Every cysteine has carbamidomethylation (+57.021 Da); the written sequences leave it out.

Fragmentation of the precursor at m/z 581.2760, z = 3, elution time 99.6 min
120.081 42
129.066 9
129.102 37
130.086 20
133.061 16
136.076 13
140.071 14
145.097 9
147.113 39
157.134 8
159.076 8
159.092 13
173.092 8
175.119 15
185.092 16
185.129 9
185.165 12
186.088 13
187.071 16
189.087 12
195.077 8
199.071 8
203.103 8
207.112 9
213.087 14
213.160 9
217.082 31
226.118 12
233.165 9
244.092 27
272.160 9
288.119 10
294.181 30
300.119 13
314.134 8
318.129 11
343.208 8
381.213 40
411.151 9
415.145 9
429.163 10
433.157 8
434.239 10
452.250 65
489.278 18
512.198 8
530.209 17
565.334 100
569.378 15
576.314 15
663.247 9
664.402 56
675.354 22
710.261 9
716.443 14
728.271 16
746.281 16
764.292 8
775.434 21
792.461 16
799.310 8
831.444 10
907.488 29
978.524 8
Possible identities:
1. ETTDTDTADQVIASFK	99%
Modified residues: none
Chemical formula: C73H116N18O31
Matched intensity: 73%
Bond coverage: 10 of 15
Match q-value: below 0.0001
Observed mass: 1740.806 Da
Residues the ladder does not order: E1-D6
Fragment ions:
120.081 → imm F
129.102 → y1-H2O
130.086 → y1-NH3
145.097 → internal TA-CO
147.113 → y1
157.134 → internal IA-CO
159.076 → internal AS
173.092 → internal TA
185.129 → internal IA
185.165 → internal VI-CO
187.071 → internal AD
189.087 → internal TD-CO
199.071 → internal TD-H2O
203.103 → a2
213.087 → b2-H2O
213.160 → internal VI
217.082 → internal TD
244.092 → internal DQ
272.160 → internal IAS
288.119 → internal DTA
294.181 → y2
300.119 → internal TTD-H2O
314.134 → b3-H2O
318.129 → internal TTD
381.213 → y3
429.163 → b4-H2O
433.157 → internal TDTD
434.239 → y4-H2O
452.250 → y4
530.209 → b5-H2O
565.334 → y5
663.247 → b6
664.402 → y6
746.281 → b7-H2O
764.292 → b7
775.434 → y7-NH3
792.461 → y7
907.488 → y8
978.524 → y9

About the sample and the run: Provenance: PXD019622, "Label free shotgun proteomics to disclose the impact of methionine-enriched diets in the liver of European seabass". The sample analysed here came from Dicentrarchus labrax. Conditions of this sample: material: liver; time: 85 days of feeding. Proteins were subjected to digestion with trypsin. Acquisition was done on Q Exactive.